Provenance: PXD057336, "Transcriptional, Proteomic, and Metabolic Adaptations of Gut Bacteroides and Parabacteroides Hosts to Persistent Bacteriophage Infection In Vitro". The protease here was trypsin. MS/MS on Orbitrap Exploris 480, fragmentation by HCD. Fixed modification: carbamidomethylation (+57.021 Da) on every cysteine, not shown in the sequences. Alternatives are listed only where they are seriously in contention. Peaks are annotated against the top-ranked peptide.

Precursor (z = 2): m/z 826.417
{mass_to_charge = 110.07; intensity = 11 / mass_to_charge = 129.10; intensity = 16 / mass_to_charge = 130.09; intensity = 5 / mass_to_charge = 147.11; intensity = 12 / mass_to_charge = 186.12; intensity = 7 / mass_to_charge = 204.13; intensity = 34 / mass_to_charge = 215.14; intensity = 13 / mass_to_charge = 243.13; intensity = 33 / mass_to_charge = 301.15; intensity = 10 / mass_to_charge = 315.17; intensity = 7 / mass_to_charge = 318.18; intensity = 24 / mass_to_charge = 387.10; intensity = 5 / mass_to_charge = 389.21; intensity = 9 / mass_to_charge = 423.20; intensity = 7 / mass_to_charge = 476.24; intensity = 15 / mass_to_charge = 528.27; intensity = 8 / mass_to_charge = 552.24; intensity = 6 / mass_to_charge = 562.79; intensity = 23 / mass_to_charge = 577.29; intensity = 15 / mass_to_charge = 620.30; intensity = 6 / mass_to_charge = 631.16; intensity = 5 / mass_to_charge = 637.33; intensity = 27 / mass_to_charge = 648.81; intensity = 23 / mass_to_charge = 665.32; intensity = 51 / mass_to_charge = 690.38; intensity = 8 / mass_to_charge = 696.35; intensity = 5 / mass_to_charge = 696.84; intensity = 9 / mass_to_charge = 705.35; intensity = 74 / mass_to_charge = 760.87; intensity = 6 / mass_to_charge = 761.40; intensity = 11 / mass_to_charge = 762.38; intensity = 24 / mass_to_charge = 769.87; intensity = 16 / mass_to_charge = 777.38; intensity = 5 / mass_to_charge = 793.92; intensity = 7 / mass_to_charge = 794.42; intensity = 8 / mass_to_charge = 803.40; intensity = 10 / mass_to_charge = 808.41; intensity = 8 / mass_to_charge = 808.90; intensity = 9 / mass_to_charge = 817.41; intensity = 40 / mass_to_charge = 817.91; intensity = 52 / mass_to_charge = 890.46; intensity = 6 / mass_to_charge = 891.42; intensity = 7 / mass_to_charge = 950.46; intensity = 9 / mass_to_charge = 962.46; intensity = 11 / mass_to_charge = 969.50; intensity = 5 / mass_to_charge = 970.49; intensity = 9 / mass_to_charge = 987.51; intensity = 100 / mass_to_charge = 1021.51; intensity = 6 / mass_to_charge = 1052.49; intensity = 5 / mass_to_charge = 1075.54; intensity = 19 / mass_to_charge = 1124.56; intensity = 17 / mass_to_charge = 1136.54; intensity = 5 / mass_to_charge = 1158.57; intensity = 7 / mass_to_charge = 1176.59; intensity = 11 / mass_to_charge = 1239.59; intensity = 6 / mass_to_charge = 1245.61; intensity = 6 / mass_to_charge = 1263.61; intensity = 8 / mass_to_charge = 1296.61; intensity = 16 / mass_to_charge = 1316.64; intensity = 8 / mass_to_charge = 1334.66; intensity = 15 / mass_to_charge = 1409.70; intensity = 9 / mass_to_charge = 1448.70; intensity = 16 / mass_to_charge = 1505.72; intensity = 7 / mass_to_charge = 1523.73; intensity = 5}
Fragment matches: {"147.11": "y1", "204.13": "y2", "318.18": "y3", "389.21": "y4", "476.24": "y5", "577.29": "y6", "690.38": "y7", "890.46": "y9", "987.51": "y10", "1124.56": "y11", "562.79": "y11++", "1239.59": "y12", "620.30": "y12++", "1296.61": "y13", "648.81": "y13++", "1409.70": "y14", "705.35": "y14++", "769.87": "y15++", "243.13": "b2", "528.27": "b5", "665.32": "b6", "762.38": "b7", "891.42": "b8", "962.46": "b9", "1075.54": "b10", "1176.59": "b11", "1263.61": "b12", "1334.66": "b13", "1448.70": "b14", "1505.72": "b15", "129.10": "y1-H2O", "130.09": "y1-NH3", "186.12": "y2-H2O", "301.15": "y3-NH3", "969.50": "y10-H2O", "970.49": "y10-NH3", "696.35": "y14-H2O++", "696.84": "y14-NH3++", "760.87": "y15-H2O++", "1158.57": "b11-H2O", "1245.61": "b12-H2O", "1316.64": "b13-H2O", "215.14": "a2", "637.33": "a6", "817.41": "parent-H2O++", "817.91": "parent-NH3++", "423.20": "int. IGDH", "110.07": "Imm-H"}
Matches:
1) IEIGDHPEALTSANGK	0.99
Modified residues: none
Chemical formula: C70H114N20O26
Monoisotopic mass: 1650.8213 Da
Explained intensity: 89%
Order not fixed by the main ion series: none